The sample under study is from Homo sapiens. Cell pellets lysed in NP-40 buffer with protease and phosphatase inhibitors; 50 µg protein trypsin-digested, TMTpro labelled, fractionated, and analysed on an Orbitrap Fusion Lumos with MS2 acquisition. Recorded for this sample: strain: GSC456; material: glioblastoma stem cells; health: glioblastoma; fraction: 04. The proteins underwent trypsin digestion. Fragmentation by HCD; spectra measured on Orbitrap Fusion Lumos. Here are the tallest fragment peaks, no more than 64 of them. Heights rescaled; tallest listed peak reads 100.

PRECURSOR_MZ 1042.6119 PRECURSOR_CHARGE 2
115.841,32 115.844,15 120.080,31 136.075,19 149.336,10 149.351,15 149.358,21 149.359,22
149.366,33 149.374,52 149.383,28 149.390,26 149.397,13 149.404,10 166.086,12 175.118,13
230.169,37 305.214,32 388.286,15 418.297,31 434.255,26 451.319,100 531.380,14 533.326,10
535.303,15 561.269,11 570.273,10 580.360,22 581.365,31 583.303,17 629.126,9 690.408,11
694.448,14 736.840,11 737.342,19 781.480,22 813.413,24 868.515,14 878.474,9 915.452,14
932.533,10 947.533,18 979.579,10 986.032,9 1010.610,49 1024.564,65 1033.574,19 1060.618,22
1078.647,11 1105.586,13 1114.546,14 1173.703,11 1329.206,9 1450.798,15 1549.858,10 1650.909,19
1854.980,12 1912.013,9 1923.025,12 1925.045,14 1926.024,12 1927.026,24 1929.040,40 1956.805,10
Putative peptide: [TMTpro]-LLTEADLIALM[Oxidation]EK[TMTpro]
ID confidence: almost certain, 99%
Also possible: n/a
Modified residues: a TMTpro tag on the N-terminus, oxidation on M11 and a TMTpro tag on K13; Error: -0.2 ppm; Matched intensity: 23%; Bond coverage: 7 of 12; From protein: DNA topoisomerase 3-alpha (TOP3A, Q13472); Protein's organism: Homo sapiens; Precursor neutral mass: 2083.209 Da; Residues the ladder does not order: T3-D6, A9-M11
Fragment ions:
115.841,32(n/a) 115.844,15(n/a) 120.080,31(n/a) 136.075,19(n/a) 149.336,10(n/a) 149.351,15(n/a) 149.358,21(n/a) 149.359,22(n/a)
149.366,33(n/a) 149.374,52(n/a) 149.383,28(n/a) 149.390,26(n/a) 149.397,13(n/a) 149.404,10(n/a) 166.086,12(n/a) 175.118,13(n/a)
230.169,37(n/a) 305.214,32(intact tag) 388.286,15(n/a) 418.297,31(b1) 434.255,26(n/a) 451.319,100(y1) 531.380,14(b2) 533.326,10(n/a)
535.303,15(n/a) 561.269,11(n/a) 570.273,10(n/a) 580.360,22(y2) 581.365,31(n/a) 583.303,17(n/a) 629.126,9(n/a) 690.408,11(n/a)
694.448,14(n/a) 736.840,11(n/a) 737.342,19(n/a) 781.480,22(n/a) 813.413,24(n/a) 868.515,14(n/a) 878.474,9(n/a) 915.452,14(n/a)
932.533,10(n/a) 947.533,18(b6) 979.579,10(n/a) 986.032,9(n/a) 1010.610,49(precursor-CH4SO++) 1024.564,65(n/a) 1033.574,19(n/a) 1060.618,22(b7)
1078.647,11(n/a) 1105.586,13(n/a) 1114.546,14(n/a) 1173.703,11(b8) 1329.206,9(n/a) 1450.798,15(n/a) 1549.858,10(n/a) 1650.909,19(n/a)
1854.980,12(n/a) 1912.013,9(n/a) 1923.025,12(n/a) 1925.045,14(n/a) 1926.024,12(n/a) 1927.026,24(n/a) 1929.040,40(n/a) 1956.805,10(n/a)